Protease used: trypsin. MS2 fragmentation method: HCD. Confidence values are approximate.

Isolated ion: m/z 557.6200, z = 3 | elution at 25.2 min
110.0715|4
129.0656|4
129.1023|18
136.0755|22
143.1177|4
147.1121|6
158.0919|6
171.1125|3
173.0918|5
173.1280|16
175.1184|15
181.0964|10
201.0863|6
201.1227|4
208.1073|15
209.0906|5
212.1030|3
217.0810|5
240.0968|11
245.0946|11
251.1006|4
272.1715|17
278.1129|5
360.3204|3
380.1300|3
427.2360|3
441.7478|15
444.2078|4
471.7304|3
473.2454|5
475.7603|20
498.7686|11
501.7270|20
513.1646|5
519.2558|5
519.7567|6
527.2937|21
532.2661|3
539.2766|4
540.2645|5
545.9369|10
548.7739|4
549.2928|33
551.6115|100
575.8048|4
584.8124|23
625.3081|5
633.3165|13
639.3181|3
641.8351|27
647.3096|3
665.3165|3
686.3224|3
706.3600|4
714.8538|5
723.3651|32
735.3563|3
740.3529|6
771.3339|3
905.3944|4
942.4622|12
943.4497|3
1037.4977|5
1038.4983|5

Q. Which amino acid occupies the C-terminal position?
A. Arginine (R)

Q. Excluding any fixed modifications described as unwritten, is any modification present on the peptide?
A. No modification to report.

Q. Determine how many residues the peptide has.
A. The peptide has 15 residues.

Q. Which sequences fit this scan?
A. QPYNATNPGVRPSNR
Confidence: 0.90
Other contenders: none found

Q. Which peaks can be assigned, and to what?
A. 175.1184 (y1) | 473.2454 (y4) | 441.7478 (y8++) | 498.7686 (y9++) | 549.2928 (y10++) | 584.8124 (y11++) | 641.8351 (y12++) | 723.3651 (y13++) | 158.0919 (y1-NH3) | 575.8048 (y11-H2O++) | 633.3165 (y12-NH3++) | 714.8538 (y13-NH3++) | 208.1073 (b2-H2O) | 209.0906 (b2-NH3) | 771.3339 (b7-H2O) | 639.3181 (b12-H2O++) | 740.3529 (b14-NH3++) | 551.6115 (parent-H2O+++) | 173.0918 (internal-AT) | 212.1030 (internal-NP) | 278.1129 (internal-YN) | 136.0755 (immonium Y)

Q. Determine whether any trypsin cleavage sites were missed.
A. No site was missed.

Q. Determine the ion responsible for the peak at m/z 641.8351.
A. Identity of m/z 641.8351: y12++ - the last 12 residues (NATNPGVRPSNR), charge 2+.